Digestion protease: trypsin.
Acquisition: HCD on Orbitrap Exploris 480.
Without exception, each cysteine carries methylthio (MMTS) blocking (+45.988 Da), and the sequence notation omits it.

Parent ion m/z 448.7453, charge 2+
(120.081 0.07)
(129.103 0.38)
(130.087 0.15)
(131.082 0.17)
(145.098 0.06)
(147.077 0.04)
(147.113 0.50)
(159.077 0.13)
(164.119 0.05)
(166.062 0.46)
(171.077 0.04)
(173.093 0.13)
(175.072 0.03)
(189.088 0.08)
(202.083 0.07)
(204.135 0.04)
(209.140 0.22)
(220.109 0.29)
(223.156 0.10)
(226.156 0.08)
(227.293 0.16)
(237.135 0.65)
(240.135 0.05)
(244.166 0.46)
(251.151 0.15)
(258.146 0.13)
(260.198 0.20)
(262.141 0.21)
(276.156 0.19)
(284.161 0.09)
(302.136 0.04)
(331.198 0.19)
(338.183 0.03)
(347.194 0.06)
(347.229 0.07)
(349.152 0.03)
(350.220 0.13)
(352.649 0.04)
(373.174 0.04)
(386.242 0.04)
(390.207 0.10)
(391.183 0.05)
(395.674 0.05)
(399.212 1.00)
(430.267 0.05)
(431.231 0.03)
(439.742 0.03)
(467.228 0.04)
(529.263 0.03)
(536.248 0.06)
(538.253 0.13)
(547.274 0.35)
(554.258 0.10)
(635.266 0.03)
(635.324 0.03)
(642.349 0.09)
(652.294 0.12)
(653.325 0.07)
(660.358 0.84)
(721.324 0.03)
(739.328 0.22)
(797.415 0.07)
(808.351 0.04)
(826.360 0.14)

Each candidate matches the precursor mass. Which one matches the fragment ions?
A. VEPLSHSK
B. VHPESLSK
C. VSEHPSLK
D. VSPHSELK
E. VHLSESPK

Option E: VHLSESPK.

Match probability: 99%
Marked peaks: 129.103: y1-H2O, 130.087: y1-NH3, 147.113: y1, 209.140: a2, 223.156: HL-CO internal, 226.156: y2-H2O, 237.135: b2, 244.166: y2, 251.151: HL internal, 331.198: y3, 338.183: HLS internal, 350.220: b3, 390.207: y7-H2O^2, 399.212: y7^2, 439.742: precursor-H2O^2, 467.228: HLSE internal, 529.263: y5-H2O, 547.274: y5, 642.349: y6-H2O, 653.325: b6, 660.358: y6, 797.415: y7